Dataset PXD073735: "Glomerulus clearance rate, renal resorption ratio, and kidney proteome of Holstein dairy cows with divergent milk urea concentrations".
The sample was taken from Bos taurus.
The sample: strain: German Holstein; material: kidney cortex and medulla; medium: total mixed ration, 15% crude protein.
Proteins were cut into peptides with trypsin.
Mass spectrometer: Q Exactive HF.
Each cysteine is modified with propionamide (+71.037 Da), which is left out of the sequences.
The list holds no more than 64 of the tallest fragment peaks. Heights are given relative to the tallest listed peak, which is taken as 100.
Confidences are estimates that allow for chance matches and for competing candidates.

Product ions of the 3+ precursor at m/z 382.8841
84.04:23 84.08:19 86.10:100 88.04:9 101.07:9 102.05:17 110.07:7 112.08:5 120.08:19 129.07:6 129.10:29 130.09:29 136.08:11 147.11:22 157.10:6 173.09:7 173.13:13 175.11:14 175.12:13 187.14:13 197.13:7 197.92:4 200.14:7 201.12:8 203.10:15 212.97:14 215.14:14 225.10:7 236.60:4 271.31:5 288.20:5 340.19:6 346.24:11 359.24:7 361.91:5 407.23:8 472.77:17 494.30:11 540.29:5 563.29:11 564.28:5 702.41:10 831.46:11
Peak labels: 86.10: imm. L/I, 129.10: y1-H2O, 130.09: y1-NH3, 84.04: imm. E-H2O, 147.11: y1, 84.08: imm. K-NH3, 102.05: imm. E, 472.77: y8++, 203.10: b2, 215.14: int. TL, 175.11: a2, 187.14: int. TL-CO, 346.24: y3, 831.46: y7, 702.41: y6, 88.04: imm. D, 101.07: imm. Q, 407.23: y7-H2O++, 200.14: int. AK
Peptide call: TTLEQDLAKK - very high
Mods: none
Formula: C49H87N13O18
Calculated mass: 1145.6292 Da
Precursor error: +1.1 ppm
Cleavages seen: 5 of 9
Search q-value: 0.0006
Species: Bos taurus
Order not fixed by the main ion series: Q5-L7, A8-K9